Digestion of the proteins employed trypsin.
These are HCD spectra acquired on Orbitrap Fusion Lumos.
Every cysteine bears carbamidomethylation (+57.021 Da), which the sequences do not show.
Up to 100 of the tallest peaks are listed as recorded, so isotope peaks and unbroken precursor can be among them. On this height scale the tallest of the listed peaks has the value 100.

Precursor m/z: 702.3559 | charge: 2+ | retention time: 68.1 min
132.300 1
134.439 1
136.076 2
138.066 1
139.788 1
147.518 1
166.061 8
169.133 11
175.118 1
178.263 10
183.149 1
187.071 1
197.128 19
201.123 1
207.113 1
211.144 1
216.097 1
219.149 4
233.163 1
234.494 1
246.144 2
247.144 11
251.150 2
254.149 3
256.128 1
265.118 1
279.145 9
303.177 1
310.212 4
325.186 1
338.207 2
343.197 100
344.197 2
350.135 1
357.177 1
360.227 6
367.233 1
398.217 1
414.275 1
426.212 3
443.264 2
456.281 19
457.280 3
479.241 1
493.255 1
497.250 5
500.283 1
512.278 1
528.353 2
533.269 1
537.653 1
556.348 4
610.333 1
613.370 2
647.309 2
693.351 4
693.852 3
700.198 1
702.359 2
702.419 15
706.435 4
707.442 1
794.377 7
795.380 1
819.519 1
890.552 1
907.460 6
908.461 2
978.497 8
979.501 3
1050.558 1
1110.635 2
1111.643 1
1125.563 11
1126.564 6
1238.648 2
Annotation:
175.118	y1 +R
303.177	y2 +Q
533.269	y4 +TE
647.309	y5 +N
794.377	y6 +F
907.460	y7 +L
978.497	y8 +A
1125.563	y9 +F
1238.648	y10 +I
166.061	b1 +(+27.99)-H
279.145	b2 +I
426.212	b3 +F
497.250	b4 +A
610.333	b5 +L
479.241	b4-H2O
138.066	a1
251.150	a2
398.217	a3
693.351	precursor-H2O^2+
702.359	precursor^2+
693.852	precursor-H2O^2+ iso1
795.380	y6 iso1
908.461	y7 iso1
979.501	y8 iso1
1126.564	y9 iso1
Plausible peptides:
- (+27.99)-HIFALFNTEQR (strong)
Formula: C64H94N18O18
Calculated monoisotopic mass: 1402.6993 Da
Share of listed intensity explained: 26%
Measured neutral mass: 1402.697 Da
Order not fixed by the main ion series: T8-E9